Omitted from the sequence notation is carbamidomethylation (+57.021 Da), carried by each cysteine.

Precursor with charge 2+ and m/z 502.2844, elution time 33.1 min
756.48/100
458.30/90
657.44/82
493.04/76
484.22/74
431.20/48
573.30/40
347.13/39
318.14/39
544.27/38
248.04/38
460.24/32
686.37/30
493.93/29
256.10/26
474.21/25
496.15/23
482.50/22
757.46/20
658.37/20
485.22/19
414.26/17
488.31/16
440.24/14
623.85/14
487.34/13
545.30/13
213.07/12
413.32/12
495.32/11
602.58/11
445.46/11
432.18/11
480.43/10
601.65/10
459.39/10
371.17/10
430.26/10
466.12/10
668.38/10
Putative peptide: SCVLILGNK 99%
Mass error: +1.0 ppm
Backbone bonds with an ion: 5 of 8
Marked peaks: 248.04 is b2 | 318.14 is y3 | 347.13 is b3 | 414.26 is y4-17 | 431.20 is y4 | 432.18 is y4 isotope | 460.24 is b4 | 493.04 is precursor-18^2 | 544.27 is y5 | 545.30 is y5 isotope | 573.30 is b5 | 657.44 is y6 | 658.37 is y6 isotope | 668.38 is b6-18 | 686.37 is b6 | 756.48 is y7 | 757.46 is y7 isotope

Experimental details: The sample: run type: standard; material: synthetic tryptic peptide pool. Instrument: Orbitrap Fusion ETD; fragmentation: CID. The fragment scans are low resolution (about ±0.5 m/z). The sample consists of synthetic peptides.